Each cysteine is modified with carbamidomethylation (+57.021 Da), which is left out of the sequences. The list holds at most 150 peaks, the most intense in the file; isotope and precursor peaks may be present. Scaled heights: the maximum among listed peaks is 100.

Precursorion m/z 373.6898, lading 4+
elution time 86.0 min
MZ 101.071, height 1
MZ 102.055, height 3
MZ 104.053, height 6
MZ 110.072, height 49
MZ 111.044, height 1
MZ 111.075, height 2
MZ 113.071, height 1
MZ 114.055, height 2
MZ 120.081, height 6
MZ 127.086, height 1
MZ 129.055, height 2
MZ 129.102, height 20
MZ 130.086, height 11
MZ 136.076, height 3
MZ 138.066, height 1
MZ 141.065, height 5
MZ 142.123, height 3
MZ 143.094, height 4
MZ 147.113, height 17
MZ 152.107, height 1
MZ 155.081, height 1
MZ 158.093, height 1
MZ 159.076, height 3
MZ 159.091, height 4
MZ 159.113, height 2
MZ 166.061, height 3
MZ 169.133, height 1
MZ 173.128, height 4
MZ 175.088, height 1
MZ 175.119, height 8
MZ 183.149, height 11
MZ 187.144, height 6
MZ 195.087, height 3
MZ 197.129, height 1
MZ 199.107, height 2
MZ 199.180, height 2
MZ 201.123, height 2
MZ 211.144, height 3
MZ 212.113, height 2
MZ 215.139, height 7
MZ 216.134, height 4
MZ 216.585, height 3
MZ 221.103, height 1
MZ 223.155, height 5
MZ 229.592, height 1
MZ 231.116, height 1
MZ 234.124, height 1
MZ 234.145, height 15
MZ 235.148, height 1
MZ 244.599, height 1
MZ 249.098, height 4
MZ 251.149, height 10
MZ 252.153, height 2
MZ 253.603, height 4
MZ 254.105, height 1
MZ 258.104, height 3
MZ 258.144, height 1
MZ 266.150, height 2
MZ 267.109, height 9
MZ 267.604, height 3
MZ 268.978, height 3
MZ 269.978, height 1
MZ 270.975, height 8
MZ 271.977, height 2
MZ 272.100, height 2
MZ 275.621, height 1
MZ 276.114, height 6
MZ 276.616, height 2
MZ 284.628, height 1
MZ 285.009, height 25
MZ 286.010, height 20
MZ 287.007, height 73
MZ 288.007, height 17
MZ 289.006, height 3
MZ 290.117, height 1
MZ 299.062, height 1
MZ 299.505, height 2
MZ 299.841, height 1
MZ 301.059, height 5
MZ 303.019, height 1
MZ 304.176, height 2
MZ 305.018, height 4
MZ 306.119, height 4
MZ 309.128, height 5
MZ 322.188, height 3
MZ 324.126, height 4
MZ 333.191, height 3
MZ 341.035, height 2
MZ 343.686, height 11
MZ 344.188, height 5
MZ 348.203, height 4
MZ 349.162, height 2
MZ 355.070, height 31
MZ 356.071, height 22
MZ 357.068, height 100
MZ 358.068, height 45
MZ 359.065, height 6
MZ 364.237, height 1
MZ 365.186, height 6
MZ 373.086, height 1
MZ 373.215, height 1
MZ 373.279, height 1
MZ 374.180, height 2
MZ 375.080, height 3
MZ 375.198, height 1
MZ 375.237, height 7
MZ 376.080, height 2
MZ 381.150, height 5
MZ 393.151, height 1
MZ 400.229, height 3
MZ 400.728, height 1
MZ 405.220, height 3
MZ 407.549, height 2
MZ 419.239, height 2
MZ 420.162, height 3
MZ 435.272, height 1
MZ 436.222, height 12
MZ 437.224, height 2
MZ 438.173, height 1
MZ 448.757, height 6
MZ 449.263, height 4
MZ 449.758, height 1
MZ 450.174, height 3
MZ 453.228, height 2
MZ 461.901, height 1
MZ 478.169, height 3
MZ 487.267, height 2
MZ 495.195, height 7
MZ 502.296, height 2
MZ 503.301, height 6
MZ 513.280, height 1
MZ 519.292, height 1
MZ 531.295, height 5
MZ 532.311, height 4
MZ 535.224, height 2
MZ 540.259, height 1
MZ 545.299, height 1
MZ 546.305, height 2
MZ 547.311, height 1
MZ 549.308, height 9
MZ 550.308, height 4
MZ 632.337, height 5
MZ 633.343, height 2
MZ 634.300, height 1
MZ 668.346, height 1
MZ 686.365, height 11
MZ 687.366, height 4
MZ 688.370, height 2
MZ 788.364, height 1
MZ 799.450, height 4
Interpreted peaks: 102.055 -> immonium E; 104.053 -> immonium M; 110.072 -> immonium H; 111.075 -> immonium H isotope; 129.102 -> y1-H2O; 130.086 -> y1-NH3; 147.113 -> y1; 159.076 -> a2; 216.134 -> y2-H2O; 234.145 -> y2; 235.148 -> y2 isotope; 266.150 -> y5-H2O++; 290.117 -> internal AMS; 299.505 -> y8+++; 299.841 -> y8+++ isotope; 306.119 -> b3-H2O; 309.128 -> internal HGN; 322.188 -> internal HLA; 324.126 -> b3; 333.191 -> y9+++; 343.686 -> y6++; 344.188 -> y6++ isotope; 348.203 -> internal PLH; 364.237 -> internal LHL; 365.186 -> y3; 381.150 -> b4; 400.229 -> y7++; 400.728 -> y7++ isotope; 435.272 -> internal LHLA; 436.222 -> y4; 437.224 -> y4 isotope; 438.173 -> internal EHGN; 448.757 -> y8++; 449.263 -> y8++ isotope; 453.228 -> internal HLAM; 478.169 -> b5-NH3; 495.195 -> b5; 531.295 -> y5-H2O; 549.308 -> y5; 550.308 -> y5 isotope; 686.365 -> y6; 687.366 -> y6 isotope; 688.370 -> y6 2nd isotope; 788.364 -> b8-H2O; 799.450 -> y7
Peptide call: GEHGNTPLHLAMSK
Assignment confidence: secure, 99%
PTMs: none
From protein: 85/88 kDa calcium-independent phospholipase A2 (PLA2G6, O60733)
Residues whose order the peaks leave open: G1-H3

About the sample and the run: The sample was obtained from Homo sapiens. The sample: material: ejaculated spermatozoa. The protease used was trypsin. Note that fragmentation was by HCD.